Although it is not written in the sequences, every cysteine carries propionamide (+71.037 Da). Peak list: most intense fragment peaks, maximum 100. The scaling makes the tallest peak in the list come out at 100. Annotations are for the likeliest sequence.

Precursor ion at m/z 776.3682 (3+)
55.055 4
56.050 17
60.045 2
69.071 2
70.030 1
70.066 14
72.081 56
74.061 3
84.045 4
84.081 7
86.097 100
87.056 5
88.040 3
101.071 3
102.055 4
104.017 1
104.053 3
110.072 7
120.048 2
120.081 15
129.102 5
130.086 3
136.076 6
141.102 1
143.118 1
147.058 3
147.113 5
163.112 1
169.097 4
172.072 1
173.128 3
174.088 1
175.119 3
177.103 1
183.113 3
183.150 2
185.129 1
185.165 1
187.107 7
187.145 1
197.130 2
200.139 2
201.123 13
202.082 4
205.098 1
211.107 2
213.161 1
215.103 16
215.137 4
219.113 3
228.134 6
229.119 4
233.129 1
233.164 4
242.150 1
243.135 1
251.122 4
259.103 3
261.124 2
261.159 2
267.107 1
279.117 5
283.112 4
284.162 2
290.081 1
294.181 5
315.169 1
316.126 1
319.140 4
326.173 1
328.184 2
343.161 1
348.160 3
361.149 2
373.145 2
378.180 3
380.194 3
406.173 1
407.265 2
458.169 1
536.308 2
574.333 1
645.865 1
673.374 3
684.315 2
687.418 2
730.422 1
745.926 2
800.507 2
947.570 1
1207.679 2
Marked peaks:
| m/z | ion |
|---|---|
| 147.113 | y1 +K |
| 74.061 | y1++ |
| 294.181 | y2 +F |
| 407.265 | y3 +L |
| 536.308 | y4 +E |
| 673.374 | y5 +H |
| 684.315 | y10++ |
| 215.103 | b2 +VD |
| 328.184 | b3 +L |
| 129.102 | y1-H2O |
| 130.086 | y1-NH3 |
| 187.107 | a2 |
| 172.072 | int(NG) |
| 174.088 | int(NS-CO) |
| 177.103 | int(GF-CO) |
| 200.139 | int(LN-CO) |
| 201.123 | int(DL-CO) |
| 202.082 | int(NS) |
| 205.098 | int(GF) |
| 215.137 | int(EL-CO) |
| 228.134 | int(LN) |
| 229.119 | int(DL) |
| 233.164 | int(FI-CO) |
| 243.135 | int(EL) |
| 259.103 | int(SNG) |
| 261.159 | int(FI) |
| 267.107 | int(HE) |
| 290.081 | int(CD) |
| 315.169 | int(LNS) |
| 316.126 | int(NSN) |
| 319.140 | int(NGF) |
| 343.161 | int(DLN) |
| 373.145 | int(NSNG) |
| 380.194 | int(ELH) |
| 406.173 | int(SNGF) |
| 60.045 | imm(S) |
| 72.081 | imm(V) |
| 84.045 | imm(E-H2O) |
| 84.081 | imm(K-NH3) |
| 86.097 | imm(L/I) |
| 87.056 | imm(N) |
| 88.040 | imm(D) |
| 102.055 | imm(E) |
| 110.072 | imm(H) |
| 120.081 | imm(F) |
| 136.076 | imm(Y) |
Candidate peptides:
1. VDLNSNGFICDYELHELFK: 90%
PTMs: only the fixed ones; Chemical formula: C105H155N25O33S; Precursor error: -4.8 ppm; Share of listed intensity explained: 74%; Cleavages seen: 8 of 18; Protein match: Plastin-3 (PLS3, P13797); Position in protein: 24-42

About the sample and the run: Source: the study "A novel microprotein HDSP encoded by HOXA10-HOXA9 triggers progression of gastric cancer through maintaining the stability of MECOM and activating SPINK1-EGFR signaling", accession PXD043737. Sample organism: Homo sapiens. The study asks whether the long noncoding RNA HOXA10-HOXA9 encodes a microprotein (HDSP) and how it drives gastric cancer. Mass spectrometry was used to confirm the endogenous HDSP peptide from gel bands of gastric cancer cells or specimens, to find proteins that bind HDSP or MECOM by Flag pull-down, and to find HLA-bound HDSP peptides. Cleaved with trypsin. MS/MS on Q Exactive HF, fragmentation by HCD.